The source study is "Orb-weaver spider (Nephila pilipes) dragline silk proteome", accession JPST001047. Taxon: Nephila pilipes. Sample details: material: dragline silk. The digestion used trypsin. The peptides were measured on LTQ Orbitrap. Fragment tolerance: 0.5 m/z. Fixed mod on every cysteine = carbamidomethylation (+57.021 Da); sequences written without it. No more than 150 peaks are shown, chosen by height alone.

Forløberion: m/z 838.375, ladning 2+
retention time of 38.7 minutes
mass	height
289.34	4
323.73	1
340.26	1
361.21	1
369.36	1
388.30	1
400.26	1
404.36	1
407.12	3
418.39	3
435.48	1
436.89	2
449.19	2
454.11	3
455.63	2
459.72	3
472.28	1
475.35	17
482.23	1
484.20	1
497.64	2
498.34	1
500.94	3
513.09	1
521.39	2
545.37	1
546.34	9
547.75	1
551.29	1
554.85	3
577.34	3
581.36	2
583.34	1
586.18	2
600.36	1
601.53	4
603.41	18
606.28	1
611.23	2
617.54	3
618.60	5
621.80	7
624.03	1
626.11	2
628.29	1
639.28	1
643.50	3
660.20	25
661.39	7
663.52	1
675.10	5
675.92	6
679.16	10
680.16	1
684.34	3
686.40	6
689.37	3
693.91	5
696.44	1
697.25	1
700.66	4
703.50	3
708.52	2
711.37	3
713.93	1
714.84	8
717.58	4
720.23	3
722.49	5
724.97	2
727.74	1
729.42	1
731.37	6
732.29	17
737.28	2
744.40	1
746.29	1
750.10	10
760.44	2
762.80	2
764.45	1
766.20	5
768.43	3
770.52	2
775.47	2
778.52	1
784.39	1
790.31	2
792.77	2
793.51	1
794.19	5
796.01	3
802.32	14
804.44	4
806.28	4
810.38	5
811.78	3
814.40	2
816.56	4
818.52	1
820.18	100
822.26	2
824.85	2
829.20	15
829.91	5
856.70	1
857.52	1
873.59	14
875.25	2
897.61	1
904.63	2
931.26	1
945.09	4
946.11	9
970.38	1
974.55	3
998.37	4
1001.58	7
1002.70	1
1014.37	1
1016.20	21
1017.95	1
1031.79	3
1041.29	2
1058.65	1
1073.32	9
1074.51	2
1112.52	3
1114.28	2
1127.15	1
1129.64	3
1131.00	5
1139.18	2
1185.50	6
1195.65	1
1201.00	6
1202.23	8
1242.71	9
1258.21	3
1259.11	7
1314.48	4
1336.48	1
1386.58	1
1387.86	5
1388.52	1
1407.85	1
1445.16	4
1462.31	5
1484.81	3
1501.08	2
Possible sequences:
1) [+27.9949]-GYGPGSGAGAAAAGGAGEGGR | probable
Molecular formula: C67H102N24O27
Calculated mass: 1674.7346 Da
Matched intensity: 29%
Bond coverage: 12 of 20
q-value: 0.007
Precursor neutral mass: 1674.735 Da
Order not shown by the fragments: G1-S6, G7-A8, G19-R21
Identified fragments:
660.20	y8
1016.20	b13
603.41	y7
475.35	y5
732.29	b9
829.20	parent-H2O++
873.59	y11
802.32	y10
1073.32	b14
546.34	y6
1001.58	y13
661.39	y8 iso1
731.37	y9
289.34	y3
418.39	y4
1129.64	y15
1074.51	b14 iso1
1002.70	y13 iso1